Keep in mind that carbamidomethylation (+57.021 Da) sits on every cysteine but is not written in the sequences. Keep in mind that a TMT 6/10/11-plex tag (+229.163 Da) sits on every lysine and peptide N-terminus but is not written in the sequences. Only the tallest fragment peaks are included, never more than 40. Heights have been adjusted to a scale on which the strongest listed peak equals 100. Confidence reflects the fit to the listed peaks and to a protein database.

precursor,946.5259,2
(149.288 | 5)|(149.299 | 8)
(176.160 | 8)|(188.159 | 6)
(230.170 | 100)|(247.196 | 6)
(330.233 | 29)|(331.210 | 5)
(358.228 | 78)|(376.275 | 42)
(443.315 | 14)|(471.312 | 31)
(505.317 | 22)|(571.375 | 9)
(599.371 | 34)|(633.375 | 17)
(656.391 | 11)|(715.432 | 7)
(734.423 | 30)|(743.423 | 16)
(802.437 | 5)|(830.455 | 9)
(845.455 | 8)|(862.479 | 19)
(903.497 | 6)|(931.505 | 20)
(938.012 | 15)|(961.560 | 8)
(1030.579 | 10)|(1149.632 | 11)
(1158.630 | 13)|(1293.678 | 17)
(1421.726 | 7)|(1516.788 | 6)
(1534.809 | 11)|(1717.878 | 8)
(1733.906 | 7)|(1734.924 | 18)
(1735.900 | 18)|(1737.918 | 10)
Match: QLQGSSTVQTQEK
Est. probability: 99%
Lower-ranked matches: none
Modified residues: only the fixed ones | Molecular formula: C74[13C]8H140N20[15N]2O28 | Share of listed intensity explained: 81% | Cleavages seen: 12 of 12 | Protein: Protein cramped-like (Cramp1, Q6PG95) | Location: 378-390 | Organism: Mus musculus | Neutral mass: 1891.037 Da | Order not fixed by the main ion series: none
Peak annotations:
* 230.170 = intact tag
* 358.228 = b1
* 376.275 = y1
* 599.371 = b3
* 471.312 = b2
* 734.423 = y4
* 330.233 = a1
* 505.317 = y2
* 931.505 = b7
* 862.479 = y5
* 633.375 = y3
* 1293.678 = y10
* 743.423 = b5
* 938.012 = precursor-NH3^2
* 443.315 = a2
* 1158.630 = b9
* 1149.632 = y8
* 656.391 = b4
* 1030.579 = b8
* 571.375 = a3
* 830.455 = b6
* 845.455 = y5-NH3
* 715.432 = a5
* 1516.788 = b12

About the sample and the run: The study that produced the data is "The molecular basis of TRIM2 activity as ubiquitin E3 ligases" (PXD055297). The study covers Homo sapiens and Mus musculus. Sample conditions: method: TMT isobaric labelling, high pH reversed-phase fractionation, nanoLC-MS/MS DDA; fraction: fraction 10. The digest was prepared with trypsin. Fragment ions were generated by HCD.